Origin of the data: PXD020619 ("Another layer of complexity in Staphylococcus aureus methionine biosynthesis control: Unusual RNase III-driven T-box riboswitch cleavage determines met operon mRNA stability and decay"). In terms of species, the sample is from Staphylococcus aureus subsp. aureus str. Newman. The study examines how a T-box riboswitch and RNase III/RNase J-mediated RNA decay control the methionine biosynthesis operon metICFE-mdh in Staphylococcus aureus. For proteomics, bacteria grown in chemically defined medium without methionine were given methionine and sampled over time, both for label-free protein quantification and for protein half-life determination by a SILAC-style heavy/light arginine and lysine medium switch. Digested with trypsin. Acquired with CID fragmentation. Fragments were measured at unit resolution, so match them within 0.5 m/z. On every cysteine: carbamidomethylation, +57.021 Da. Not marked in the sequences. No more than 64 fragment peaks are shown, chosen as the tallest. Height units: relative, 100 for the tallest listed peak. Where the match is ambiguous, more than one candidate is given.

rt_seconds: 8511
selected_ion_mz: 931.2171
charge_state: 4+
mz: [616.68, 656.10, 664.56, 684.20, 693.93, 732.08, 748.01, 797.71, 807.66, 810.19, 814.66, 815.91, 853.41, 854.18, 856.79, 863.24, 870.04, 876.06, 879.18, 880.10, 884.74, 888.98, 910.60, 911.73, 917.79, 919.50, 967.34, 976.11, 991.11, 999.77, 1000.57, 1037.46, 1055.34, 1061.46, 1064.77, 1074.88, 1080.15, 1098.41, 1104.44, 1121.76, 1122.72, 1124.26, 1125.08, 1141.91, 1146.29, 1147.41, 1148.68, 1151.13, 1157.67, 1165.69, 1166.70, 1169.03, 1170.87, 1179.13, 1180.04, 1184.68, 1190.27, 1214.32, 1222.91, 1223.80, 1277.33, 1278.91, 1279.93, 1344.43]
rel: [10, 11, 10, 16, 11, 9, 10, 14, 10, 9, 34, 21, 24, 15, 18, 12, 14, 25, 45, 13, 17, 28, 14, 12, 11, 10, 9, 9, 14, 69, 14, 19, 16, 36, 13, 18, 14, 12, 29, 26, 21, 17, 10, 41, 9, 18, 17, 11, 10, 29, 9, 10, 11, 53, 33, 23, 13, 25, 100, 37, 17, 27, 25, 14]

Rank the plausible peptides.
GLEIEK[Label:13C(6)15N(2)]QETELSDDELQEAIDHSLGHLAEMVVK[Label:13C(6)15N(2)] (confidence 0.99)

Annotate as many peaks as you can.
m/z 797.71: y7
m/z 814.66: y15++
m/z 863.24: b15++
m/z 879.18: y16++
m/z 919.50: b16++
m/z 999.77: y18++
m/z 1121.76: y20++
m/z 1141.91: y30+++
m/z 1148.68: b10-NH3
m/z 1165.69: b10
m/z 1166.70: b10 13C
m/z 1179.13: y21++
m/z 1222.91: y22++

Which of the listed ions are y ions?
y7, y15, y16, y18, y20, y21, y22 and y30.

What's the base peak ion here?
m/z 1222.91 is identified as y22++, representing the last 22 residues (SDDELQEAIDHSLGHLAEMVVK), charge 2+.